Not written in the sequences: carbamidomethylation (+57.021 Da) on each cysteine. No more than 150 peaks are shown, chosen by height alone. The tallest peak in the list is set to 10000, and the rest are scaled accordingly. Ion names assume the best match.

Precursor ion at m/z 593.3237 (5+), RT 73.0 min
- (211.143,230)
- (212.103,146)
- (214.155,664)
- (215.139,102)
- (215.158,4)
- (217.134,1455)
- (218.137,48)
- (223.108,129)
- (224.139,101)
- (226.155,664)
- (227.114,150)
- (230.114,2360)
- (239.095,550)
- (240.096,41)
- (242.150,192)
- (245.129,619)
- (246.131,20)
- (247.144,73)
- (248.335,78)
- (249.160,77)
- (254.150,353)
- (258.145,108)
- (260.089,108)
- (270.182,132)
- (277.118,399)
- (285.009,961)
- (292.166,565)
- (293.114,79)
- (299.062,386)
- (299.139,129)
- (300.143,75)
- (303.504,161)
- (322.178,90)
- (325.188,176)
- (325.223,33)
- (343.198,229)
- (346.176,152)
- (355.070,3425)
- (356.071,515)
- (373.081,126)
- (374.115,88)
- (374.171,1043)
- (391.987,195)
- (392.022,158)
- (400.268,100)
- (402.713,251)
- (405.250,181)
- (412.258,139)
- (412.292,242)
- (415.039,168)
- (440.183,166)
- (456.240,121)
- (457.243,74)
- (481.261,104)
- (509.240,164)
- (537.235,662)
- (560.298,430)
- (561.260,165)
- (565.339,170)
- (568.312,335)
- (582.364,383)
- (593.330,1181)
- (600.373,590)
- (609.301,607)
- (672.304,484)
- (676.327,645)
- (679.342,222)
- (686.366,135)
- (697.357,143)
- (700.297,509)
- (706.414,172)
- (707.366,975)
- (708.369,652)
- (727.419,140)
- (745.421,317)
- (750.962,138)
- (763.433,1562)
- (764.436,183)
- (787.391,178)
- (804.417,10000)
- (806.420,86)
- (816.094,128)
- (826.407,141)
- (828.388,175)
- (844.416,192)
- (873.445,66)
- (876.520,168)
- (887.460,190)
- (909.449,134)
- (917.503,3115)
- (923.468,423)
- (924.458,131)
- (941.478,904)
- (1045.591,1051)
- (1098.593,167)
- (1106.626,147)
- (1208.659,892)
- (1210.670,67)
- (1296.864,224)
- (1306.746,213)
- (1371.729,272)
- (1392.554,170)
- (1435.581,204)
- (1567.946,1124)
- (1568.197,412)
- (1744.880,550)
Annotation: 400.27 (y3 +RPK); 560.30 (y4 +C); 707.37 (y5 +F); 804.42 (y6 +P); 402.71 (y6(2+)); 917.50 (y7 +L); 1045.59 (y8 +K); 1208.66 (y9 +Y); 1371.73 (y10 +Y); 686.37 (y10(2+)); 1744.88 (y13 +PFE); 412.29 (b4); 600.37 (b6 +TS); 763.43 (b7 +Y); 876.52 (b8 +L); 226.16 (y2-H2O); 787.39 (y6-NH3); 582.36 (b6-H2O); 745.42 (b7-H2O); 211.14 (internal LP); 212.10 (internal TQ-H2O); 214.16 (internal QL-CO); 215.14 (internal LT); 217.13 (internal PF-CO); 230.11 (internal TQ); 242.15 (internal QL); 245.13 (internal PF); 277.12 (internal FE); 292.17 (internal YK); 293.11 (internal EY); 325.19 (internal LTQ-H2O); 343.20 (internal LTQ); 374.17 (internal PFE); 405.25 (internal YKL); 440.18 (internal FEY); 537.24 (internal PFEY); 561.26 (internal PFCR); 568.31 (internal YYKL); 700.30 (internal PFEYY); 828.39 (internal PFEYYK); 215.16 (internal QL-CO+i); 218.14 (internal PF-CO+i); 246.13 (internal PF+i); 708.37 (y5+i); 764.44 (b7+i)
Likeliest peptide: AVKLTSYLTQLPFEYYKLPFCRPK [0.99]
Monoisotopic mass: 2961.5827 Da | Error: -0.2 ppm | Share of listed intensity explained: 65% | Bond coverage: 13 of 23 | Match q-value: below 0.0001 | Protein's organism: Schistosoma mansoni | Observed mass: 2961.582 Da | Residues the ladder does not order: A1-L4, T5-S6, T9-L11, P12-E14, R22-K24

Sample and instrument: The sample derives from Schistosoma mansoni. Sample details: material: esophageal fragment; time: adult, 45 days after mouse infection. Proteins were cut into peptides with trypsin.